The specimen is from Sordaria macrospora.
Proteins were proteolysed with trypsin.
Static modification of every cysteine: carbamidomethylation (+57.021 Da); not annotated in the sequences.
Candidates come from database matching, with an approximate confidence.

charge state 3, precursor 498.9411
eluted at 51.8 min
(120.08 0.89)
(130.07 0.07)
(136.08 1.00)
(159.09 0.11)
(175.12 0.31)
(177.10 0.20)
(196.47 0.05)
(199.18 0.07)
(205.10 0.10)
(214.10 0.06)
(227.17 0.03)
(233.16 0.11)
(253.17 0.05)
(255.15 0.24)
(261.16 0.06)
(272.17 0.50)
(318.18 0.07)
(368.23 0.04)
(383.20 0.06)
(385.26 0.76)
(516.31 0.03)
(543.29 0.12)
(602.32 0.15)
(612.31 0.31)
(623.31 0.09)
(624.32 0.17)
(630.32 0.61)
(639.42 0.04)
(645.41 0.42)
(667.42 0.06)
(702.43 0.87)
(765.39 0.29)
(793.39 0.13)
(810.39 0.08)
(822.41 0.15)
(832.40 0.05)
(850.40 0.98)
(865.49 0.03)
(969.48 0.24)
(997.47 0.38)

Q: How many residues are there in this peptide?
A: Its length is 13 residues.

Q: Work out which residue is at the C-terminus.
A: Arginine (R)

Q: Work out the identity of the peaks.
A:
mz,ion
175.12,y1 +R
272.17,y2 +P
385.26,y3 +L
645.41,y5 +FL
702.43,y6 +G
865.49,y7 +Y
543.29,b5
630.32,b6 +S
793.39,b7 +Y
850.40,b8 +G
997.47,b9 +F
255.15,y2-17
368.23,y3-17
253.17,b2-17
612.31,b6-18
832.40,b8-18
602.32,a6
765.39,a7
822.41,a8
969.48,a9
177.10,GF-28 internal
199.18,LL-28 internal
205.10,GF internal
227.17,LL internal
233.16,FL-28 internal
261.16,FL internal
318.18,GFL internal
120.08,immonium F
136.08,immonium Y

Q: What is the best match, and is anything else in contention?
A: LRDTGSYGFLLPR
Conf.: 99%